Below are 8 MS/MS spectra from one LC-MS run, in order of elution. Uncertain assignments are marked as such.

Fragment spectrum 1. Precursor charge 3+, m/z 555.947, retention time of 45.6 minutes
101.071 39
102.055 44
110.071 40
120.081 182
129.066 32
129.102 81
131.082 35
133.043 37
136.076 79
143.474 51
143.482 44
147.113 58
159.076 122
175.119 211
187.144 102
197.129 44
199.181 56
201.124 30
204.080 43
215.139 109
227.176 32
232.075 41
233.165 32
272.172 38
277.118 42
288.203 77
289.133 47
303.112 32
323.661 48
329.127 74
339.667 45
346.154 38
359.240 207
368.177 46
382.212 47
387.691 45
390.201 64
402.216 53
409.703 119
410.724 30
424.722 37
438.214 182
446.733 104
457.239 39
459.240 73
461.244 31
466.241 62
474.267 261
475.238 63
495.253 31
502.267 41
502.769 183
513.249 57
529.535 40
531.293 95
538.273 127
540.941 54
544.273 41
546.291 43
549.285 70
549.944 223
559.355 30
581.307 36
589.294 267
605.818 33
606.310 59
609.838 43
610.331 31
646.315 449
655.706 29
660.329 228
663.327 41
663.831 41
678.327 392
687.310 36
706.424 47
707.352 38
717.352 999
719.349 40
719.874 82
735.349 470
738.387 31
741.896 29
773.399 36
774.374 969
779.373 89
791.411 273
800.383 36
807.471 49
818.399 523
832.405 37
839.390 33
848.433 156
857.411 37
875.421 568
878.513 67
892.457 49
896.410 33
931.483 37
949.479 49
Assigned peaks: 175.119 y1+ +R, 288.203 y2+ +I, 359.240 y3+ +A, 474.267 y4+ +D, 646.315 y5+ +D(+57.02), 323.661 y5++, 717.352 y6+ +A, 774.374 y7+ +G, 387.691 y7++, 875.421 y8+ +T, 438.214 y8++, 289.133 b2+ +C(+57.02)K, 402.216 b3+ +L, 549.285 b4+ +F, 678.327 b5+ +E, 339.667 b5++, 791.411 b6+ +I, 892.457 b7+ +T, 446.733 b7++, 949.479 b8+ +G, 457.239 y4-NH3+, 857.411 y8-H2O+, 773.399 b6-H2O+, 466.241 b8-H2O++, 133.043 a1+, 549.944 p-H2O+++, 101.071 int GA-CO, 129.066 int GA, 131.082 int TG-CO, 159.076 int TG, 187.144 int IT-CO, 197.129 int IT-H2O, 215.139 int IT, 277.118 int FE, 390.201 int LFE, 102.055 Imm-E, 120.081 Imm-F
Best hit: C(+57.02)KLFEITGAD(+57.02)DAIR
Conf.: 0.65

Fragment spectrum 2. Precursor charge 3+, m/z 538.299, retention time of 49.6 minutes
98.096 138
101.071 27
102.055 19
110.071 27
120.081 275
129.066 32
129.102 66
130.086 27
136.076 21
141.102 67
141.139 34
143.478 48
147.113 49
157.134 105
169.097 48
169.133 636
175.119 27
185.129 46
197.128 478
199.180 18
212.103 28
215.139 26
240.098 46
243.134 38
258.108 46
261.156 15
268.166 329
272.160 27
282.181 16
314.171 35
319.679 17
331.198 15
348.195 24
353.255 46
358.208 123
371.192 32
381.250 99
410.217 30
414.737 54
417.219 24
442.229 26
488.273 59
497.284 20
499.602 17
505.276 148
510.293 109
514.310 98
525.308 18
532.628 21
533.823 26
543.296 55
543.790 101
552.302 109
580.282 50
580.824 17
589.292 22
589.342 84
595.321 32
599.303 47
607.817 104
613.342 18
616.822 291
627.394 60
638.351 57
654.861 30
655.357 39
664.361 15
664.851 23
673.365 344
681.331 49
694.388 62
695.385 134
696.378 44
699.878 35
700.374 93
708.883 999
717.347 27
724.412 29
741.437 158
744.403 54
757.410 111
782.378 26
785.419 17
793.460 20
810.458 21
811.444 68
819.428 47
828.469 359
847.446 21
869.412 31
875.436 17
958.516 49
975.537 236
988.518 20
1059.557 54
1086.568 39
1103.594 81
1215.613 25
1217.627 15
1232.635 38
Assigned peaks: 147.113 y1+ +K, 261.156 y2+ +N, 358.208 y3+ +P, 514.310 y4+ +R, 627.394 y5+ +L, 741.437 y6+ +N, 828.469 y7+ +S, 414.737 y7++, 975.537 y8+ +F, 488.273 y8++, 1103.594 y9+ +Q, 552.302 y9++, 1232.635 y10+ +E, 616.822 y10++, 673.365 y11++ +L, 708.883 y12++ +A, 744.403 y13++ +A, 197.128 b2+ +(+26.02)-VA, 268.166 b3+ +A, 381.250 b4+ +L, 510.293 b5+ +E, 638.351 b6+ +Q, 785.419 b7+ +F, 129.102 y1-H2O+, 130.086 y1-NH3+, 497.284 y4-NH3+, 724.412 y6-NH3+, 810.458 y7-H2O+, 811.444 y7-NH3+, 958.516 y8-NH3+, 1086.568 y9-NH3+, 543.296 y9-H2O++, 543.790 y9-NH3++, 1215.613 y10-NH3+, 607.817 y10-H2O++, 664.361 y11-H2O++, 664.851 y11-NH3++, 699.878 y12-H2O++, 700.374 y12-NH3++, 98.096 a1+, 169.133 a2+, 353.255 a4+, 532.628 p-NH3+++, 157.134 int AL-CO, 185.129 int AL, 212.103 int PN, 215.139 int LE-CO, 240.098 int EQ-H2O, 243.134 int LE, 258.108 int EQ, 314.171 int ALE, 371.192 int LEQ, 442.229 int ALEQ, 101.071 Imm-Q, 102.055 Imm-E, 120.081 Imm-F
Best hit: (+26.02)-VAALEQFSNLRPNK
Conf.: 0.85
Modifications: an acetaldehyde adduct on the N-terminus

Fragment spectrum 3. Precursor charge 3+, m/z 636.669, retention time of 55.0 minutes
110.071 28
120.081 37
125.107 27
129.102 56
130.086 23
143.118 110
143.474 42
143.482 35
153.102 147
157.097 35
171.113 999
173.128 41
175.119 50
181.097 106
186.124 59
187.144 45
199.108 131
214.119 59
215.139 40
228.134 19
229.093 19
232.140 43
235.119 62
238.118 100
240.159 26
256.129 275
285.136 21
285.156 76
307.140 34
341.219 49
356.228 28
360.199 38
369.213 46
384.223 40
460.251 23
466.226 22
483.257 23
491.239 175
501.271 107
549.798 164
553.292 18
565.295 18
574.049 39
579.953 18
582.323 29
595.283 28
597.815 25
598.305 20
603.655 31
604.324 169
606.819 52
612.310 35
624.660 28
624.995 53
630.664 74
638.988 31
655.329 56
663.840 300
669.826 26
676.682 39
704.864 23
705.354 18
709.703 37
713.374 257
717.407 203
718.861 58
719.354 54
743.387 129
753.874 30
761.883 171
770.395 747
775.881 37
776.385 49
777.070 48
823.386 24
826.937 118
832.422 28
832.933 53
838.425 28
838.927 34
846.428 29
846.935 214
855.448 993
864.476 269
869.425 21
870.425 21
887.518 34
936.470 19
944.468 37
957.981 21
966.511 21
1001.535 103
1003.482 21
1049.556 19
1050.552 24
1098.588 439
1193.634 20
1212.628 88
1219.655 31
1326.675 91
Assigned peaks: 175.119 y1+ +R, 232.140 y2+ +G, 360.199 y3+ +Q, 491.239 y4+ +M, 604.324 y5+ +I, 717.407 y6+ +L, 864.476 y7+ +F, 1001.535 y8+ +H, 501.271 y8++, 1098.588 y9+ +P, 549.798 y9++, 1212.628 y10+ +N, 606.819 y10++, 1326.675 y11+ +N, 663.840 y11++, 713.374 y12++ +V, 770.395 y13++ +N, 826.937 y14++ +L, 855.448 y15++ +G, 603.655 y16+++ +V, 199.108 b2+ +(+42.01)-GV, 256.129 b3+ +G, 369.213 b4+ +L, 483.257 b5+ +N, 582.323 b6+ +V, 838.927 b15++, 598.305 y10-NH3++, 655.329 y11-NH3++, 704.864 y12-NH3++, 761.883 y13-NH3++, 846.935 y15-NH3++, 181.097 b2-H2O+, 238.118 b3-H2O+, 466.226 b5-NH3+, 565.295 b6-NH3+, 171.113 a2+, 228.134 a3+, 341.219 a4+, 630.664 p-H2O+++, 129.102 int VG-CO, 157.097 int VG, 186.124 int NV-CO, 214.119 int NV, 229.093 int NN, 235.119 int PH, 285.136 int HF, 285.156 int GLN, 384.223 int VGLN, 110.071 Imm-H, 120.081 Imm-F
Best hit: (+42.01)-GVGLNVNNPHFLIMQGR
Conf.: 0.65

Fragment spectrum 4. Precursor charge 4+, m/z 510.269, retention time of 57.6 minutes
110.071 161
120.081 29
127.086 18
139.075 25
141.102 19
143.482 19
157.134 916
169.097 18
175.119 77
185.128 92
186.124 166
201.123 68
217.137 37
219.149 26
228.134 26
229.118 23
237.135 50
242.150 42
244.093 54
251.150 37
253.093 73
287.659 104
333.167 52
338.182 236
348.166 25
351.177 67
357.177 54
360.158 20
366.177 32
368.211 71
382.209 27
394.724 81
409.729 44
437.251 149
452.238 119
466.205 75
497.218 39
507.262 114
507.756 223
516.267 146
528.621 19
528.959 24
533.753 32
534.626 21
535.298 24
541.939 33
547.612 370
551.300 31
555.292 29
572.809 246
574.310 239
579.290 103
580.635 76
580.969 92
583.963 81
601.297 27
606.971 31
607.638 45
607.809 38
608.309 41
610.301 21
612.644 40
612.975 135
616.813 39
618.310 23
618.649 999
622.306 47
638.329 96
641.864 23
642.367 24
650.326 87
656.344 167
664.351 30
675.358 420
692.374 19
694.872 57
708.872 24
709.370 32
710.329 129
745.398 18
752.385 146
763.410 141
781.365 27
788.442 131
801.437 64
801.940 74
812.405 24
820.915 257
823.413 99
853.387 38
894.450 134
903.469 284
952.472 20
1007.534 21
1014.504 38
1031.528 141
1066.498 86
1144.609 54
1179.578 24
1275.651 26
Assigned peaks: 175.119 y1+ +R, 338.182 y2+ +Y, 437.251 y3+ +V, 574.310 y4+ +H, 287.659 y4++, 675.358 y5+ +T, 788.442 y6+ +I, 394.724 y6++, 903.469 y7+ +D, 452.238 y7++, 1031.528 y8+ +Q, 516.267 y8++, 1144.609 y9+ +L, 572.809 y9++, 1275.651 y10+ +M, 638.329 y10++, 694.872 y11++ +L, 752.385 y12++ +D, 820.915 y13++ +H, 547.612 y13+++, 580.635 y14+++ +V, 618.649 y15+++ +N, 656.344 y16+++ +I, 185.128 b2+ +AI, 535.298 b5+ +NVH, 650.326 b6+ +D, 763.410 b7+ +L, 382.209 b7++, 894.450 b8+ +M, 1007.534 b9+ +L, 1014.504 y8-NH3+, 507.262 y8-H2O++, 507.756 y8-NH3++, 812.405 y13-NH3++, 745.398 b7-H2O+, 616.813 b11-H2O++, 157.134 a2+, 201.123 int DL-CO, 228.134 int IN, 229.118 int DL, 237.135 int VH, 242.150 int LQ, 244.093 int QD, 253.093 int HD, 351.177 int NVH, 357.177 int LQD, 360.158 int DLM, 366.177 int HDL, 466.205 int NVHD, 497.218 int HDLM, 110.071 Imm-H, 580.969 y14+++ isotope
Best hit: AINVHDLMLQDITHVYR
Conf.: 0.99
Modifications: none

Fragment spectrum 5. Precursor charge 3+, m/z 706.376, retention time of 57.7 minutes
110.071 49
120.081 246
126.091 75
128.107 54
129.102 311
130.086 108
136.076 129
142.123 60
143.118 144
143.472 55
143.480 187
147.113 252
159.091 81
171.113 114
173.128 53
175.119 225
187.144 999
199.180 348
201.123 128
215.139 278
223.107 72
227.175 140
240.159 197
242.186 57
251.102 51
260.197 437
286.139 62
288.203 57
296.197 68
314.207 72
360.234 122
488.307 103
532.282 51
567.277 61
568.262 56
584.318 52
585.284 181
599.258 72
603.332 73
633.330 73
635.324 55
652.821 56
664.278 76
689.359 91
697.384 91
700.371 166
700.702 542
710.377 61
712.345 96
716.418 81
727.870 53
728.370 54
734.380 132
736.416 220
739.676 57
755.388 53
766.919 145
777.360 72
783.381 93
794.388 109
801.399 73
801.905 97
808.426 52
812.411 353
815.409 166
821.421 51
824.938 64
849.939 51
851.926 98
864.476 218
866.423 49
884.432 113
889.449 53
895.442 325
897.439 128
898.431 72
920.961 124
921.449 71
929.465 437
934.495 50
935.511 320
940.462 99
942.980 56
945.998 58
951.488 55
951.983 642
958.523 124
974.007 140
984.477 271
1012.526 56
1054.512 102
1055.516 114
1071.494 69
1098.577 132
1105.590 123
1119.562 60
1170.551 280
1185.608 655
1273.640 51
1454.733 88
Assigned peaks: 147.113 y1+ +K, 260.197 y2+ +L, 488.307 y4+ +LD, 603.332 y5+ +D, 716.418 y6+ +L, 958.523 y8+ +NQ, 1105.590 y9+ +F, 710.377 y12++ +GEK, 766.919 y13++ +L, 974.007 y17++, 171.113 b1+ +(+42.01)-K, 585.284 b5+, 755.388 b7+ +LG, 884.432 b8+ +E, 1012.526 b9+ +K, 1273.640 b11+ +FN, 815.409 b14++ +QLD, 929.465 b16++ +LD, 129.102 y1-H2O+, 130.086 y1-NH3+, 242.186 y2-H2O+, 567.277 b5-H2O+, 568.262 b5-NH3+, 866.423 b8-H2O+, 143.118 a1+, 700.371 p-H2O+++, 700.702 p-NH3+++, 286.139 int DLG, 120.081 Imm-F
Best hit: (+42.01)-KGIEDLGEKFNQLDLDLK
Conf.: 0.90
Modifications: acetylation on the N-terminus

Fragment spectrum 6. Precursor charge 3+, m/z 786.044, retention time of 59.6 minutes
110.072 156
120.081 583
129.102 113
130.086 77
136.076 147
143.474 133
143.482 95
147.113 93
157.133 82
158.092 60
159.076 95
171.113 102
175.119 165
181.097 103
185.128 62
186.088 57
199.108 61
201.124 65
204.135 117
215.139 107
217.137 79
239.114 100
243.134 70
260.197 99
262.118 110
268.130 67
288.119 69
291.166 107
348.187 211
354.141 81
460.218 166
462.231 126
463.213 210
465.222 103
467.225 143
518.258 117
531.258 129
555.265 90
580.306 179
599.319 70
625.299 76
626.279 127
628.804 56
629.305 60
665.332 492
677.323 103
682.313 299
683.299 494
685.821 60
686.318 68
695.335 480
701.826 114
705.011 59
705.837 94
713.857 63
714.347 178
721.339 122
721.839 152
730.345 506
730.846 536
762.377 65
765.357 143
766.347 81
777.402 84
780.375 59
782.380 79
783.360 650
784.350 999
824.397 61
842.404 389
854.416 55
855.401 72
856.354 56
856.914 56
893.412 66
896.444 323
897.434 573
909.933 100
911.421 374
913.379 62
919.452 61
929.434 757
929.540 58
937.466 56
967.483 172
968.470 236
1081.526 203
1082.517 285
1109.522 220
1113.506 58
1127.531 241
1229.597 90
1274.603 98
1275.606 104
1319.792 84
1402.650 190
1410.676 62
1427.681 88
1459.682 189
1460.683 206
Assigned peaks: 147.113 y1+ +K, 204.135 y2+ +G, 291.166 y3+ +S, 348.187 y4+ +G, 463.213 y5+ +N(+0.98), 626.279 y6+ +Y, 683.299 y7+ +G, 784.350 y8+ +T, 897.434 y9+ +I, 968.470 y10+ +A, 1082.517 y11+ +N, 1427.681 y14+ +PTF, 714.347 y14++, 239.114 b2+ +HT, 354.141 b3+ +D, 467.225 b4+ +I, 580.306 b5+ +L, 695.335 b6+ +D, 842.404 b7+ +F, 929.434 b8+ +S, 465.222 b8++, 1127.531 b10+ +PT, 1274.603 b11+ +F, 1459.682 b13+ +NA, 730.345 b13++, 129.102 y1-H2O+, 130.086 y1-NH3+, 705.837 y14-NH3++, 677.323 b6-H2O+, 824.397 b7-H2O+, 911.421 b8-H2O+, 1109.522 b10-H2O+, 555.265 b10-H2O++, 628.804 b11-H2O++, 685.821 b12-H2O++, 686.318 b12-NH3++, 721.339 b13-H2O++, 721.839 b13-NH3++, 856.914 b16-H2O++, 780.375 p-NH3+++, 157.133 int AI-CO, 158.092 int NA-CO, 159.076 int TG, 171.113 int PT-CO, 181.097 int PT-H2O, 185.128 int AI, 186.088 int NA, 199.108 int PT, 215.139 int IT, 262.118 int FN, 460.218 int PTFN, 531.258 int PTFNA, 110.072 Imm-H, 120.081 Imm-F, 136.076 Imm-Y, 629.305 b11-H2O++ isotope, 730.846 b13++ isotope, 1275.606 b11+ isotope, 1460.683 b13+ isotope
Best hit: HTDILDFSPTFNAITGYN(+0.98)GSGK
Conf.: 0.95
Modifications: deamidation on N18

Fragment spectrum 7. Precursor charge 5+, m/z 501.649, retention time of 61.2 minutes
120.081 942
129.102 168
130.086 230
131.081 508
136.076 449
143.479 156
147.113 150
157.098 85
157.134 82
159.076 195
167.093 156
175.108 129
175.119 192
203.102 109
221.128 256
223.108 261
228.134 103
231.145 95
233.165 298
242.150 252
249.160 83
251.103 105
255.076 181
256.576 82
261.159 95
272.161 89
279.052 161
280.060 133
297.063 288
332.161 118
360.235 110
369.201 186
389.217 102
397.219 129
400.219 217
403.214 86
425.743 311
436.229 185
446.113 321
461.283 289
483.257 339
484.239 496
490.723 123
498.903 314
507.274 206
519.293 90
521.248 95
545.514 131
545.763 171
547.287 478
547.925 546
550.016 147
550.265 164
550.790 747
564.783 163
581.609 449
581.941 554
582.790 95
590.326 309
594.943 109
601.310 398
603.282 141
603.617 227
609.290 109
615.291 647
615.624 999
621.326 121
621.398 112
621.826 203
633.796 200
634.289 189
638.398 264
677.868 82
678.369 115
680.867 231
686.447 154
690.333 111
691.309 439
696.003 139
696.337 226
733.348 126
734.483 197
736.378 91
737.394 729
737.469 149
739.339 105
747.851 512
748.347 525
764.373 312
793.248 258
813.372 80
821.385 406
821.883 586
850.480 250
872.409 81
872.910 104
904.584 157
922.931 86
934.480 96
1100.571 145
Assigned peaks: 175.119 y1+ +R, 436.229 y3+ +FN, 633.796 y10++, 691.309 y11++ +D, 747.851 y12++ +L, 498.903 y12+++, 821.385 y13++ +F, 547.925 y13+++, 581.609 y14+++ +T, 615.291 y15+++ +T, 159.076 b2+ +SA, 272.161 b3+ +I, 400.219 b4+ +Q, 547.287 b5+ +F, 739.339 y12-NH3++, 131.081 a2+, 519.293 a5+, 389.217 int IQF, 120.081 Imm-F, 581.941 y14+++ isotope, 615.624 y15+++ isotope, 748.347 y12++ isotope, 821.883 y13++ isotope
Best hit: SAIQFLTTFLDNNRHGHDFNR with an M+1 precursor
Conf.: 0.20
Runners-up: SAIQFLTTFLDNN(+0.98)RHGHDFNR, 0.15; SAIQFLTTFLDN(+0.98)NRHGHDFNR, 0.10

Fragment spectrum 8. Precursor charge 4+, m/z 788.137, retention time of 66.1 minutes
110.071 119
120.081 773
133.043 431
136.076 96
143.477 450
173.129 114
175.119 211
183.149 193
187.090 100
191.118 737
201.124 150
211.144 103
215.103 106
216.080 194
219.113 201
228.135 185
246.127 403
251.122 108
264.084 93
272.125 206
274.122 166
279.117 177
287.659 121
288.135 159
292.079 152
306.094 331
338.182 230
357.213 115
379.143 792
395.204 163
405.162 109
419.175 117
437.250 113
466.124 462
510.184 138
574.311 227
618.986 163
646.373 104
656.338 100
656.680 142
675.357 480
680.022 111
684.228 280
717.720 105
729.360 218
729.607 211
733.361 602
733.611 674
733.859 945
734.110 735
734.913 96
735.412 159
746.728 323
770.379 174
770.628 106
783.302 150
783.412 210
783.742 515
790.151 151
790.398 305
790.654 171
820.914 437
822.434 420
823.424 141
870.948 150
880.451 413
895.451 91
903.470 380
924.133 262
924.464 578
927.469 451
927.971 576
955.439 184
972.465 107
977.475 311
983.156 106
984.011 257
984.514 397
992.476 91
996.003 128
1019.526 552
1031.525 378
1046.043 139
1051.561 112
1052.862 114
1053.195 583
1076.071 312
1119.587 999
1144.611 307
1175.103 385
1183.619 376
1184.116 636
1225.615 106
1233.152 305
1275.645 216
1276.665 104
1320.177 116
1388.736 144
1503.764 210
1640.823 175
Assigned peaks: 175.119 y1+ +R, 338.182 y2+ +Y, 437.250 y3+ +V, 574.311 y4+ +H, 287.659 y4++, 675.357 y5+ +T, 903.470 y7+ +DI, 1031.525 y8+ +Q, 1144.611 y9+ +L, 1275.645 y10+ +M, 1388.736 y11+ +L, 1503.764 y12+ +D, 1640.823 y13+ +H, 820.914 y13++, 927.469 y15++ +NV, 984.011 y16++ +I, 656.338 y16+++, 1019.526 y17++ +A, 680.022 y17+++, 1076.071 y18++ +L, 717.720 y18+++, 1119.587 y19++ +S, 746.728 y19+++, 1183.619 y20++ +Q, 1233.152 y21++ +V, 822.434 y21+++, 992.476 b25+++, 1175.103 y20-NH3++, 110.071 Imm-H, 120.081 Imm-F, 133.043 Imm-C(cam), 136.076 Imm-Y, 927.971 y15++ isotope, 984.514 y16++ isotope, 1184.116 y20++ isotope
Best hit: (+28.03)-AFC(+57.02)M(+15.99)MVQSLAINVHDLMLQDITHVYR
Conf.: 0.50
Runners-up: (+28.03)-AFC(+57.02)MM(+15.99)VQSLAINVHDLMLQDITHVYR, 0.40
The peaks do not settle the modification site.

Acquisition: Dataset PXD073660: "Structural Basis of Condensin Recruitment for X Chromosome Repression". Organism of origin: Caenorhabditis elegans. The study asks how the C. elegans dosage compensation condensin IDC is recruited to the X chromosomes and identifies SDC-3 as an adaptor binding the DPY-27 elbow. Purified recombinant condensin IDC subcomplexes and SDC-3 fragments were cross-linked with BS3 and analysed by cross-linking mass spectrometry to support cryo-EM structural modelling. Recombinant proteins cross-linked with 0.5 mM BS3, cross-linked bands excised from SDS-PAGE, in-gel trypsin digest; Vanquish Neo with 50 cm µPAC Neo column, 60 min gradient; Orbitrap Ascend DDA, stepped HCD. Digestion of the proteins employed trypsin. Instrument = Orbitrap Ascend.